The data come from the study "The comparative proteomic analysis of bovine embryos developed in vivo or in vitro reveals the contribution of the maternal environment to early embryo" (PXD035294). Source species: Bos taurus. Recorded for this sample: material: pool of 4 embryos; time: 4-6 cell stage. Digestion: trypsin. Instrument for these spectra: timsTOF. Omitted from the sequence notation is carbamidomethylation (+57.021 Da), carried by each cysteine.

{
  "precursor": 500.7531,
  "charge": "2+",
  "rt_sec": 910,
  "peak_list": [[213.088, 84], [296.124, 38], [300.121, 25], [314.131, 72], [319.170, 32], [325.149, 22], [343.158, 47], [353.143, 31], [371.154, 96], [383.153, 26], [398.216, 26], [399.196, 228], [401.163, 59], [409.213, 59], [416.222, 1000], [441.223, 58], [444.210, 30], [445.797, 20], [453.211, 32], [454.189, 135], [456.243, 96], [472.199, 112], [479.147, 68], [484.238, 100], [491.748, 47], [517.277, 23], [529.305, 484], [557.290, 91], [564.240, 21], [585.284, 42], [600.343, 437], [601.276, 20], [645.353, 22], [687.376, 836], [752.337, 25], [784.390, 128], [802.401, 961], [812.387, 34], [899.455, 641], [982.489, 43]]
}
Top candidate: TPDSALPGSR
Confidence: 99%
Mods: none; Chemical formula: C41H69N13O16; Calculated mass: 999.4985 Da; Mass error: -6.9 ppm; Matched intensity: 89%; Cleavages seen: 7 of 9; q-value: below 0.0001; Species: Bos taurus; Observed mass: 999.492 Da
Interpreted peaks: y4+ (416.22), y8+ (802.40), y7+ (687.38), y9+ (899.46), y5+ (529.31), y6+ (600.34), y4-NH3+ (399.20), b5-H2O+ (454.19), y8-H2O+ (784.39), b5+ (472.20), int. PDSAL (484.24), int. PDSA (371.15), a6+ (557.29), b3+ (314.13), b4+ (401.16), y9-H2O++ (441.22), precursor-H2O++ (491.75), b6+ (585.28), b3-H2O+ (296.12), y3+ (319.17), y4-H2O+ (398.22), b4-H2O+ (383.15)